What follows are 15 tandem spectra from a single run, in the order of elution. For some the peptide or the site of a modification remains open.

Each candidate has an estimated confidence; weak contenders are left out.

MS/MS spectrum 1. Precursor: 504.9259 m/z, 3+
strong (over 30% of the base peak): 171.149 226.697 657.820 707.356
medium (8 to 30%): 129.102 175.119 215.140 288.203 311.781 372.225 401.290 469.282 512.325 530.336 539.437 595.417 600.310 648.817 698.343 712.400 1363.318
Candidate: VVDRDSEE(-h2o)AEIIR - low, 40%; VVDRDSEEAE(-h2o)IIR - very low, 20%; VVDRDS(-h2o)EEAEIIR - very low, 10%; VVDRD(-h2o)SEEAEIIR - very low, 10%
The peaks do not settle the modification site.
Ion assignments (best match): y12 2+ at 707.356, y11 2+ at 657.820, a2 at 171.149, y1 at 175.119, y10 2+ at 600.310, y6 at 712.400, y11-H2O 2+ at 648.817, y3 at 401.290, y4 at 530.336, y12-H2O 2+ at 698.343, y2 at 288.203, y4-H2O at 512.325

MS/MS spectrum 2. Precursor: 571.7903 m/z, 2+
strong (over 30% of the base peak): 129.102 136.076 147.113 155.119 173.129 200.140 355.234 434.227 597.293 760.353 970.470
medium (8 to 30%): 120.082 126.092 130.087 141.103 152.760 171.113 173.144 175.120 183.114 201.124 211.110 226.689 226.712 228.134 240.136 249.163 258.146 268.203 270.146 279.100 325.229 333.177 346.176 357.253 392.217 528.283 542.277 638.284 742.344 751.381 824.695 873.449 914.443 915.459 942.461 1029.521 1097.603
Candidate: SIS(-h2o)LYYTGEK - high, 85%; S(-h2o)ISLYYTGEK - very low, 5%
The peaks do not settle the modification site.
Formula: C53H79N11O17
Intensity explained: 52%
Backbone bonds with an ion: 8 of 9
Order not fixed by the main ion series: G8-E9
Ion assignments (best match): a2 at 173.129, y6 at 760.353, Imm-Y at 136.076, y4 at 434.227, y5 at 597.293, y1-H2O at 129.102, y1 at 147.113, y1-NH3 at 130.087, b3 at 270.146, y3 at 333.177, y8 at 942.461, b2 at 201.124, y2-H2O at 258.146, b2-H2O at 183.114, y6-H2O at 742.344, int S(-h2o)LY at 346.176, y7 at 873.449, y9 2+ at 528.283

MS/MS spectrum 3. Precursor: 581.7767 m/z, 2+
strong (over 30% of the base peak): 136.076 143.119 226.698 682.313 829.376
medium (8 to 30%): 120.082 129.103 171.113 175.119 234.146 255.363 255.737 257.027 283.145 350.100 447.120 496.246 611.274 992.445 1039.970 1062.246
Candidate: GIYFADM(diox)VSK - high, 85%
Formula: C52H79N11O17S
Intensity explained: 73%
Backbone bonds with an ion: 6 of 9
Order not fixed by the main ion series: G1-I2, M7-V8, S9-K10
Ion assignments: Imm-Y at 136.076, a2 at 143.119, y7 at 829.376, y6 at 682.313, Imm-F at 120.082, y5 at 611.274, y1-H2O at 129.103, int ADM(diox) at 350.100, y8 at 992.445, b2 at 171.113, y2 at 234.146, y4 at 496.246

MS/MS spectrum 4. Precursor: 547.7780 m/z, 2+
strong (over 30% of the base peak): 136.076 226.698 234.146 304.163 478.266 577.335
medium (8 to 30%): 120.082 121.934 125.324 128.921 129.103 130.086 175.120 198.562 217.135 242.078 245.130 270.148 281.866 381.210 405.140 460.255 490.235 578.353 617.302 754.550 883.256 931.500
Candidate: YGS(-h2o)DIVPFSK - low, 45%; YGSD(-h2o)IVPFSK - low, 40%
The peaks do not settle the modification site.
Ion assignments (best match): y4 at 478.266, Imm-Y at 136.076, y5 at 577.335, y2 at 234.146, y1-H2O at 129.103, int PF at 245.130, int PF-CO at 217.135, b4 at 405.140, int GS(-h2o)D at 242.078, Imm-F at 120.082, y4-H2O at 460.255, y9 at 931.500, y1-NH3 at 130.086, y3 at 381.210, b6 at 617.302

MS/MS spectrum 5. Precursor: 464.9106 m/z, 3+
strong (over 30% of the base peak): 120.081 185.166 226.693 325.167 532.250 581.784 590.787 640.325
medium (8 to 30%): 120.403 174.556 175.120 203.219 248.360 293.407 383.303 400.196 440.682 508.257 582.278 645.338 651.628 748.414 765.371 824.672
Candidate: LVAIVDVIDQNR and a potassium ion in place of a proton (+37.956 Da), position not fixed by the fragments - low, 40%
Ion assignments: y10 2+ at 590.787, y11 2+ at 640.325, a2 at 185.166, y4 at 532.250, y10-H2O 2+ at 581.784, y1 at 175.120, b7 at 748.414, y7-NH3 2+ at 440.682, y5 at 645.338, y10-NH3 2+ at 582.278, y3-NH3 at 400.196

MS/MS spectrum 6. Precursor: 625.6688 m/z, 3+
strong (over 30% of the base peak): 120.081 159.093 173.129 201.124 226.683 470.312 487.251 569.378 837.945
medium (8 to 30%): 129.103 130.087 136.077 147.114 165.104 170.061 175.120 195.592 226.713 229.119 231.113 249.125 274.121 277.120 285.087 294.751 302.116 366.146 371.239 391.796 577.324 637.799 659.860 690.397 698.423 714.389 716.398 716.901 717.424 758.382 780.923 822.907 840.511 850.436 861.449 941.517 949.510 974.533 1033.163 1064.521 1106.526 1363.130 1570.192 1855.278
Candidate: unknown

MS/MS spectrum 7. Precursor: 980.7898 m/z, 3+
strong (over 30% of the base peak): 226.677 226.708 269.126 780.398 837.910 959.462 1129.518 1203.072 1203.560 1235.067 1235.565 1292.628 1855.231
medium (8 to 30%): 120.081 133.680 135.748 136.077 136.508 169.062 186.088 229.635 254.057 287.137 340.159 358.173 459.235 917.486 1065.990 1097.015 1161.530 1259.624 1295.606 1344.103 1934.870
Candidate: GQTAIFEEM(ox)IEDEEGLVDDRAPTTTR selected as M+1 - high, 90%
Formula: C122H195N33O49S
Intensity explained: 44%
Backbone bonds with an ion: 9 of 25
Order not fixed by the main ion series: G1-Q2, E8-E11, E13-D18, D19-R26
Ion assignments: y21 2+ M+1 at 1235.565, y21-CH4SO 2+ at 1203.072, y15 2+ at 837.910, y21 2+ at 1235.067, b3-H2O at 269.126, y14 2+ at 780.398, b2 at 186.088, b3 at 287.137, b2-NH3 at 169.062, Imm-F at 120.081, y20 2+ at 1161.530, b4 at 358.173, y19 2+ at 1097.015, y8 at 917.486, b4-H2O at 340.159

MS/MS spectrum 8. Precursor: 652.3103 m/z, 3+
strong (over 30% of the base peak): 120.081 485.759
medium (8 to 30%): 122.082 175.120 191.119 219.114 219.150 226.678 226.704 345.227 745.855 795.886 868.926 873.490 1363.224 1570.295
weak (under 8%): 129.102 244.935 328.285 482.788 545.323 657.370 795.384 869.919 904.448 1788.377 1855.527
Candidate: FAFVEFEDPRDAADAVR - high, 90%
Formula: C88H127N23O28
Intensity explained: 71%
Backbone bonds with an ion: 7 of 16
Order not fixed by the main ion series: E5-D8, P9-D14, A15-V16
Ion assignments: y9 2+ at 485.759, Imm-F at 120.081, a2 at 191.119, y13 2+ at 745.855, y3 at 345.227, y15 2+ at 868.926, b2 at 219.114, y1 at 175.120, y14 2+ M+1 at 795.886, y16 2+ at 904.448, y14 2+ at 795.384

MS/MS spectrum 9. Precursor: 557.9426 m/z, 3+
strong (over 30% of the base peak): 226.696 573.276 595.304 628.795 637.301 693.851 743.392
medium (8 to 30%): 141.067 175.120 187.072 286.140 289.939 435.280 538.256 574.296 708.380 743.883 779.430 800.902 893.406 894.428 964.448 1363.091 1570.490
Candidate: ADVIQATGDAIC(cam)IFR with a sodium ion in place of a proton (+21.982 Da) (unlocalised) - high, 90%
Ion assignments: y12 2+ at 693.851, y10 2+ at 573.276, y11 2+ at 637.301, y4 at 595.304, y11-NH3 2+ at 628.795, y13 2+ at 743.392, b3 at 286.140, b10 at 964.448, y1 at 175.120, b9 at 893.406, y6 at 779.430, b2 at 187.072, y5 at 708.380, y3 at 435.280, y14 2+ at 800.902

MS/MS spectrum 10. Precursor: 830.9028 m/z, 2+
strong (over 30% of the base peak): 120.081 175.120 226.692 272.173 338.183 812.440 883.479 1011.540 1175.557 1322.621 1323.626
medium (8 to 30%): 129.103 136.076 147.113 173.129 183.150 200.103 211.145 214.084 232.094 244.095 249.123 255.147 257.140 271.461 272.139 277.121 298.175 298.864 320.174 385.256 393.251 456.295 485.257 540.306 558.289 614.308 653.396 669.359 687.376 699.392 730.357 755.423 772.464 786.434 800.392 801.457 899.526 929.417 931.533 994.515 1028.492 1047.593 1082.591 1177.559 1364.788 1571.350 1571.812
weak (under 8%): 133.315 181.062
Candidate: SLHFFVEWFEYR selected as M+1 - very high, 99%
Formula: C83H106N18O19
Intensity explained: 34%
Backbone bonds with an ion: 7 of 11
Order not fixed by the main ion series: S1-L2, E7-E10
Ion assignments: Imm-F at 120.081, b3 at 338.183, b10 M+1 at 1323.626, b10 at 1322.621, y8 at 1175.557, y1 at 175.120, b3-H2O at 320.174, y6 at 929.417, y10 2+ at 730.357, Imm-Y at 136.076, y7 at 1028.492, a2 at 173.129, b4 at 485.257, b5-H2O at 614.308

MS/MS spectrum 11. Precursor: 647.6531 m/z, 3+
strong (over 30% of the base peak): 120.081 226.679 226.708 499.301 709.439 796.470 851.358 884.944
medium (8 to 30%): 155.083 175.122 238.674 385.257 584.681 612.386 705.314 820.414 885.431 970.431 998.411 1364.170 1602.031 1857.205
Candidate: ATENDIANFFSPLNPIR + a sodium ion in place of a proton (+21.982 Da) (site open) - high, 90%
Ion assignments: Imm-F at 120.081, y6 at 709.439, b8 at 851.358, y7 at 796.470, y4 at 499.301, y15 2+ at 884.944, b9 at 998.411, y5 at 612.386, a9 at 970.431, y14 2+ at 820.414, b2-H2O at 155.083, y1 at 175.122, y3 at 385.257

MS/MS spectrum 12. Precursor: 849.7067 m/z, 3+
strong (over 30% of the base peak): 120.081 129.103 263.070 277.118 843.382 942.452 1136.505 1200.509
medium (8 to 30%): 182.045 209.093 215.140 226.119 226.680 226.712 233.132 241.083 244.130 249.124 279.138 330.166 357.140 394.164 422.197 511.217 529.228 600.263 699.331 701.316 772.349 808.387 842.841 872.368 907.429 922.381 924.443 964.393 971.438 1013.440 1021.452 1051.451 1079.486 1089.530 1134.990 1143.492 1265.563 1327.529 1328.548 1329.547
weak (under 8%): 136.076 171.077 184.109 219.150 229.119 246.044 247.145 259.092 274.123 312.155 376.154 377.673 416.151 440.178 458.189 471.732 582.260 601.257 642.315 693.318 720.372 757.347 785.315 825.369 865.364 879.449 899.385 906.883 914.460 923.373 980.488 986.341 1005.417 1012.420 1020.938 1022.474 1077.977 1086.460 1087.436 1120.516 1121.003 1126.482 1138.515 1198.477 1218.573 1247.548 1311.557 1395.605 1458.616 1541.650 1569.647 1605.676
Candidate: DKPSGDTAAVFEEGGDVDDLLDM(ox)I and a sodium ion in place of a proton (+21.982 Da), position not fixed by the fragments - high, 90%
Ion assignments: Imm-F at 120.081, b9 at 843.382, b10 at 942.452, y11 at 1200.509, int FE at 277.118, int DM(ox) at 263.070, y11-CH4SO at 1136.505, b2-H2O at 226.119, y2 at 279.138, b6 at 600.263, int PSGD at 357.140, b19 2+ at 964.393, y12 at 1329.547, y2-CH4SO at 215.140, int FE-CO at 249.124, b8 at 772.349, y3 at 394.164, b22 2+ at 1134.990, b2 at 244.130, int PSGDTA at 529.228, b11 at 1089.530, y10 at 1143.492, y3-CH4SO at 330.166, y7 at 872.368, b9 2+ at 422.197, int EE-H2O at 241.083, y8 at 971.438, b10-H2O at 924.443, b7 at 701.316, y10-CH4SO at 1079.486, y9 at 1086.460, b12 at 1218.573, b20-NH3 2+ at 1012.420, int EE at 259.092, b9-H2O at 825.369, y14 at 1605.676, y9-CH4SO at 1022.474, y13 at 1458.616, b22-NH3 2+ at 1126.482, b20 2+ at 1020.938, a10 at 914.460, b6-H2O at 582.260, int DL at 229.119, int VF at 247.145, b18 2+ at 906.883, b10 2+ at 471.732, y12-H2O at 1311.557, y3-H2O at 376.154, int VF-CO at 219.150, b8-H2O 2+ at 377.673, int PSGDT at 458.189

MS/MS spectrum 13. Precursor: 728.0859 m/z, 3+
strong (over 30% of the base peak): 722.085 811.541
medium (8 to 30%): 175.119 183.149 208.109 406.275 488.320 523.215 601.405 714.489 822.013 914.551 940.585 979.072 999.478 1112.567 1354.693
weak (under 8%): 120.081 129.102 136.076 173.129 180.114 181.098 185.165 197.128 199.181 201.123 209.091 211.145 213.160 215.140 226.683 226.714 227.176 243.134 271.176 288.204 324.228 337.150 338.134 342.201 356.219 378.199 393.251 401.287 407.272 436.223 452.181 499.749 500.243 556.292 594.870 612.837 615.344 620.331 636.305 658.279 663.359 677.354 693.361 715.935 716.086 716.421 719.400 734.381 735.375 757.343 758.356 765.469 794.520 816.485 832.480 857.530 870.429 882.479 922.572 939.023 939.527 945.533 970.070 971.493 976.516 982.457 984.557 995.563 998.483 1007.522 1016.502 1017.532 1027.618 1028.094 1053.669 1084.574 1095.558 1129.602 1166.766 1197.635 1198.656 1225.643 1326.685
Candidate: QPENALVLELLEPLLSIIR plus a sodium ion in place of a proton (+21.982 Da), site not determined - high, 90%
Ion assignments: p-H2O 3+ at 722.085, y7 at 811.541, b9-NH3 at 999.478, y17 2+ at 979.072, y5 at 601.405, y8 at 940.585, b10-NH3 at 1112.567, b2-H2O at 208.109, y1 at 175.119, y4 at 488.320, b5-NH3 at 523.215, y7 2+ at 406.275, y6 at 714.489, b12-NH3 at 1354.693, y16 2+ at 914.551, y14 2+ at 822.013, int PL-CO at 183.149, y15 2+ at 857.530, int PL at 211.145, y13 2+ at 765.469, y9 at 1053.669, b11-NH3 at 1225.643, y12 2+ at 715.935, int LS-CO at 173.129, int LL at 227.176, int LL-CO at 199.181, b2-NH3 at 209.091, int LE at 243.134, y8-H2O at 922.572, b4-NH3 at 452.181, int LS at 201.123, int LE-CO at 215.140, y3 at 401.287, int LV-CO at 185.165, y2 at 288.204, y17-H2O 2+ at 970.070, b6-NH3 at 636.305, y7-NH3 at 794.520, int LE(na)L at 378.199, b7-H2O at 734.381, b7-NH3 at 735.375, b3-NH3 at 338.134, int LLE at 356.219, int PLL at 324.228, b9 at 1016.502, int LV at 213.160, b3-H2O at 337.150, y2-NH3 at 271.176

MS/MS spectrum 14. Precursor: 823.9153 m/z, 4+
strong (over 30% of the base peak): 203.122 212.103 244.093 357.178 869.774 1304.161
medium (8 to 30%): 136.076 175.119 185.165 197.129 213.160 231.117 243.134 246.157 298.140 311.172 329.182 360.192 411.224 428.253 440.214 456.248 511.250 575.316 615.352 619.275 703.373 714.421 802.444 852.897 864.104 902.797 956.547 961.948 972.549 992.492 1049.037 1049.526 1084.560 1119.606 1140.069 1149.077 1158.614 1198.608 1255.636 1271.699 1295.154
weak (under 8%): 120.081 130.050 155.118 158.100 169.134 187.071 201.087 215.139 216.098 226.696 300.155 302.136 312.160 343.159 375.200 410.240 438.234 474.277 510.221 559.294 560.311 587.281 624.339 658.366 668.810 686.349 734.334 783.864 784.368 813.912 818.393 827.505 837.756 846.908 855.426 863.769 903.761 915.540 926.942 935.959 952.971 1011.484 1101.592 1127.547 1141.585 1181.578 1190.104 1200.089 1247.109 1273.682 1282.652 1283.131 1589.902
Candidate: GGELVMVPNVEAILEDFAVLGEGLVQTVEAR plus a calcium ion in place of two protons (+37.947 Da), site not determined - high, 90%
Ion assignments: b3 at 244.093, int VM-CO at 203.122, b4 at 357.178, y24 2+ at 1304.161, int PN at 212.103, int VM at 231.117, y2 at 246.157, y11 at 1158.614, int VPN at 311.172, y6 at 703.373, y21 2+ at 1149.077, y7 at 802.444, b5 at 456.248, y9 at 972.549, a4 at 329.182, y20 2+ at 1084.560, int EL at 243.134, a5 at 428.253, int VP at 197.129, y19 2+ at 1049.037, int LV-CO at 185.165, int LV at 213.160, y5 at 575.316, y23 2+ at 1255.636, y24-H2O 2+ at 1295.154, y18 2+ at 992.492, y22 2+ at 1198.608, int PNVE at 440.214, y12 at 1271.699, y1 at 175.119, y21-H2O 2+ at 1140.069, int PNVEA at 511.250, b6 at 587.281, y17 2+ at 935.959, int GE at 187.071, a3 at 216.098, y22-NH3 2+ at 1190.104, b7 at 686.349, y17-H2O 2+ at 926.942, int GEL at 300.155, y10 at 1101.592, y23-NH3 2+ at 1247.109, int VPNV at 410.240, a7 at 658.366, int PNVEAI at 624.339, b5-H2O at 438.234, Imm-F at 120.081, a6 at 559.294, int EL-CO at 215.139, y3 at 375.200, int EA at 201.087, int VP-CO at 169.134, y11-NH3 at 1141.585

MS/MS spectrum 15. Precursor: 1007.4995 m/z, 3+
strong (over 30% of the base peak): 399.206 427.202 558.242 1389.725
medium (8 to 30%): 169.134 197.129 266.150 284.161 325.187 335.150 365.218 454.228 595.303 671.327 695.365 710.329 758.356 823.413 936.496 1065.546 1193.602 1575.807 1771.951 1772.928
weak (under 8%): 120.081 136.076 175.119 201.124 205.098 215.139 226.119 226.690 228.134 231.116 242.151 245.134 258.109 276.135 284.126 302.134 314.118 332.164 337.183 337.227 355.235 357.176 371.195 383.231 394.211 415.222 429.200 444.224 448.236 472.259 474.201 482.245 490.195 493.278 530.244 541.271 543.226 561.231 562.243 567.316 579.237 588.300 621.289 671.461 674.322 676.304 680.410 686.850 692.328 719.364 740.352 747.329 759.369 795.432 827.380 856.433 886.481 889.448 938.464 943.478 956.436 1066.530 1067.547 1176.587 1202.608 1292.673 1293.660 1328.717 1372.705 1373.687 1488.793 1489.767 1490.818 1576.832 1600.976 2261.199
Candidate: C(pyrocam)LGLMLSSEFGAPVSVPVQEILDFIC(cam)R - moderate, 70%
Ion assignments: y11 at 1389.725, b4 at 427.202, b5 at 558.242, a4 at 399.206, y4 at 595.303, y6 at 823.413, int PV-CO at 169.134, b6 at 671.327, y5 at 710.329, int PV at 197.129, int PVS-H2O at 266.150, y15 at 1771.951, y11 2+ at 695.365, y8 at 1065.546, y9 at 1193.602, y7 at 936.496, b7 at 758.356, y13 at 1575.807, y2 at 335.150, int PVS at 284.161, int PVQE at 454.228, int PVQ at 325.187, y3 at 448.236, int PVQEI at 567.316, Imm-F at 120.081, y1 at 175.119, y12 at 1488.793, b9-H2O at 956.436, int PVSV at 383.231, y5-H2O at 692.328, a5 at 530.244, b3 at 314.118, y9-H2O 2+ at 588.300, y10 at 1292.673, int QE at 258.109, int MLS at 332.164, b7-H2O at 740.352, y11-NH3 at 1372.705, y9-NH3 at 1176.587, int LS at 201.124, y15 2+ at 886.481, int QEI at 371.195, int LM at 245.134, int GAP at 226.119, int FGA at 276.135, int VQE at 357.176, int FG at 205.098, y11-NH3 2+ at 686.850, b8-H2O at 827.380, int VQ at 228.134, y25-H2O 2+ at 1373.687

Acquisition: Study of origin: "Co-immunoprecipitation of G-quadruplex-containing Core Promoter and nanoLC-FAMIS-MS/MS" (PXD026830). The sample was obtained from Homo sapiens. The study asks how G-quadruplex structures in core promoter DNA influence transcription by identifying nuclear proteins that bind a biotin-labeled G4-forming core promoter DNA. Pull-downs with HEK293T nuclear extract were done with or without the G4-stabilizing ligand TMPyP4 (20 µM). Sample conditions: strain: HEK293T; material: nuclear extract; extract: pull-down with biotinylated G4-containing core promoter DNA; treatment: TMPyP4; dose: 20 µM. The protease used was trypsin. MS instrument: Orbitrap Exploris 480 | fragmentation: HCD.